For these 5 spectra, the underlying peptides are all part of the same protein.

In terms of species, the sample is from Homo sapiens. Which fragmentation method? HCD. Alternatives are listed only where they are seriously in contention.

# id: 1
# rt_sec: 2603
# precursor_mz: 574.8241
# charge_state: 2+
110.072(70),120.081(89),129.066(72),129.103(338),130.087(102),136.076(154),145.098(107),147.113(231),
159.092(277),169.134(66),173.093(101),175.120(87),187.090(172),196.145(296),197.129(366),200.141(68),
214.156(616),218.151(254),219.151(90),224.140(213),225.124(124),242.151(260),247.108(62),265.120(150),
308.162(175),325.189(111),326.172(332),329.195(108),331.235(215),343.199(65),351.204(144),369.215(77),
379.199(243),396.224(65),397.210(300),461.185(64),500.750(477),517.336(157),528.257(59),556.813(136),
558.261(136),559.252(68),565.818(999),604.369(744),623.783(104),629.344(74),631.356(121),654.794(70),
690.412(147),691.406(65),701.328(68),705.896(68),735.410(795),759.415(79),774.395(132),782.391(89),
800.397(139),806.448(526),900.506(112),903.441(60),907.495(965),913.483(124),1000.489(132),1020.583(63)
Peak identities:
565.818,precursor-H2O++
907.495,y9
735.410,y7
604.369,y6
214.156,a2
806.448,y8
129.103,y1-H2O
326.172,b3-NH3
397.210,b4-NH3
242.151,b2
218.151,y2
147.113,y1
331.235,y3
224.140,b2-H2O
517.336,y5
800.397,b8-H2O
913.483,b9-H2O
225.124,b2-NH3
325.189,b3-H2O
145.098,internal-TA-CO
130.087,y1-NH3
173.093,internal-TA
200.141,y2-H2O
701.328,b7-H2O
396.224,b4-H2O
343.199,b3
1020.583,y10
Rank 1: QLTAMSSVLAK (99%)

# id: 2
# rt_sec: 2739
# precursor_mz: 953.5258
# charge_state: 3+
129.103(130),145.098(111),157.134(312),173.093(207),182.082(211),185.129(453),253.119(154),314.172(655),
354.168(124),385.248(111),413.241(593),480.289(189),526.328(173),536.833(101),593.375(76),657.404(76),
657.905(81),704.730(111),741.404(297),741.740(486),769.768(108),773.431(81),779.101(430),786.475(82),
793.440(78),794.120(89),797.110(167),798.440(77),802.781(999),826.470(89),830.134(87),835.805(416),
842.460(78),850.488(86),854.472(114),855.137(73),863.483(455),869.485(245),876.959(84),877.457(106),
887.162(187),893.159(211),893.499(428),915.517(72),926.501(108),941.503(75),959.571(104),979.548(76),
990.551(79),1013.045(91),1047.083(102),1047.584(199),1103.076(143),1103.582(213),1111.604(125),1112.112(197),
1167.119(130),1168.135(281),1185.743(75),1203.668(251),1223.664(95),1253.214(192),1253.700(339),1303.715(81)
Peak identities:
314.172,b3
413.241,b4
185.129,b2
157.134,a2
1168.135,b20++
1203.668,b21++
1103.582,y19++ 13C
182.082,y1
1047.584,b18++
1112.112,b19++ 13C
1253.214,b22++
480.289,b9++
526.328,b5
253.119,y2
1103.076,y19++
1167.119,y20++
1111.604,b19++
354.168,y3
385.248,a4
959.571,b9
536.833,b10++
1223.664,y21++
850.488,b15++
1303.715,b23++
657.905,b12++ 13C
657.404,b12++
593.375,b11++
941.503,y16-H2O++
1185.743,b11
Rank 1: ALEVIKPAHILQEKEEQHQLAVTAY (99%)

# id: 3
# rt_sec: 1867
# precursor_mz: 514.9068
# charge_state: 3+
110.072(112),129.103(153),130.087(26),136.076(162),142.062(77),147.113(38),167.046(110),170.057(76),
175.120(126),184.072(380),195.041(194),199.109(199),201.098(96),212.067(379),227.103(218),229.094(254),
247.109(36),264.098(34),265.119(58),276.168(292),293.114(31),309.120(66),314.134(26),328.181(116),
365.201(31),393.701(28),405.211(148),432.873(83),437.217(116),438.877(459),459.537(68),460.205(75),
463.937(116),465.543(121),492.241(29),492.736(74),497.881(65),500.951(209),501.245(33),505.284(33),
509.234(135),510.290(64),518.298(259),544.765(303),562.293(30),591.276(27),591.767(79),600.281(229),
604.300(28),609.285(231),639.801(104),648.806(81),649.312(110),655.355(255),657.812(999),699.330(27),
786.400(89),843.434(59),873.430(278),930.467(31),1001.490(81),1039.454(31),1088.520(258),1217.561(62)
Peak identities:
657.812,y11++
438.877,y11+++
212.067,b2-NH3
544.765,y9++
276.168,y2
873.430,y7
518.298,y4
1088.520,y9
655.355,y5
229.094,b2
609.285,y10++
600.281,y10-H2O++
227.103,internal-PE
199.109,internal-PE-CO
405.211,y3
509.234,precursor-NH3+++
175.120,y1
437.217,y7++
328.181,y5++
110.072,Imm-H
649.312,y11-H2O++ 13C
201.098,a2
786.400,y6
648.806,y11-H2O++
1001.490,y8
492.736,y8-NH3++
309.120,b3-NH3
1217.561,y10
501.245,y8++
492.241,y8-H2O++
393.701,y6++
314.134,internal-PES
Rank 1: NNPESQSMHLETR (99%)

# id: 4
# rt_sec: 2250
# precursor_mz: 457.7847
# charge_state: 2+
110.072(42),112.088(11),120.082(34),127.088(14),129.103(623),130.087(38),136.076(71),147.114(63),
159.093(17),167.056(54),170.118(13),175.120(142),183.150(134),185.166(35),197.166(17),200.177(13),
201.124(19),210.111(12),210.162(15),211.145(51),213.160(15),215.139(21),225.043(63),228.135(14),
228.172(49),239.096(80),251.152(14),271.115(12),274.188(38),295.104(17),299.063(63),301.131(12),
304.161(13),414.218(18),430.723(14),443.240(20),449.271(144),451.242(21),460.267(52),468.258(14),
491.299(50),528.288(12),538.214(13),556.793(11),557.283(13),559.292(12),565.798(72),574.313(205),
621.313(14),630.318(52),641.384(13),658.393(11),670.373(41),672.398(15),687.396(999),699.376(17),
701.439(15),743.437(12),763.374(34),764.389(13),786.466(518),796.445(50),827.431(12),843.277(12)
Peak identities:
687.396,y5
786.466,y6
574.313,y4
449.271,precursor-NH3++
175.120,y1
460.267,y3
211.145,b2-NH3
228.172,b2
670.373,y5-NH3
274.188,y2
185.166,internal-VL-CO
443.240,y3-NH3
414.218,internal-LNW
159.093,Imm-W
210.162,b2-H2O
213.160,internal-VL
228.135,internal-LN
200.177,a2
557.283,y4-NH3
641.384,b5
301.131,internal-NW
112.088,Imm-R-NH3
Rank 1: KVLNWVR (99%)

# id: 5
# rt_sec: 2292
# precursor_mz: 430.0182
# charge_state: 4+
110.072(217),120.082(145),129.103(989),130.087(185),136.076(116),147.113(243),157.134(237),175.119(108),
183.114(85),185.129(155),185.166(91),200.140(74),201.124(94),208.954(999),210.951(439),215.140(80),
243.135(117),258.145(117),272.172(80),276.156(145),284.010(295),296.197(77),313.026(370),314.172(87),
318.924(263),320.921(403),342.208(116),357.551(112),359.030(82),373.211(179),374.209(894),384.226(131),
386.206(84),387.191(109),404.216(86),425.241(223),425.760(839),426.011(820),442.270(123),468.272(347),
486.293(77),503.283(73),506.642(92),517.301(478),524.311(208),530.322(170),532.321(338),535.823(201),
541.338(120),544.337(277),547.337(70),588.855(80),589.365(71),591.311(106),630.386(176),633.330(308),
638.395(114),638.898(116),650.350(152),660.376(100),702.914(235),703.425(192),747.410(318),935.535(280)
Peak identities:
129.103,y1-H2O
425.760,precursor-NH3++++
426.011,precursor-NH3++++ 13C
517.301,y4
468.272,y8++
532.321,y9++
935.535,y8
544.337,b10++
147.113,y1
702.914,y12++
425.241,b4-NH3
110.072,Imm-H
535.823,b10-NH3++
130.087,y1-NH3
630.386,y5
530.322,y14+++
276.156,y2
384.226,y6++
442.270,b4
541.338,b5
258.145,y2-H2O
638.898,y11++ 13C
638.395,y11++
387.191,y3-NH3
506.642,y13+++
314.172,internal-ALE
404.216,y3
183.114,b2-NH3
386.206,y3-H2O
588.855,y10++
296.197,b3-NH3
200.140,b2
Rank 1: KALEVIKPAHILQEK (99%)

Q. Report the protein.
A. Eukaryotic translation initiation factor 3 subunit A (EIF3A, Q14152).

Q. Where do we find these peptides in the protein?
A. NNPESQSMHLETR (221-233), KVLNWVR (409-415), QLTAMSSVLAK (522-532), KALEVIKPAHILQEK (532-546), ALEVIKPAHILQEKEEQHQLAVTAY (533-557).

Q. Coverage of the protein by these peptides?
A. 56/1382 residues (4%).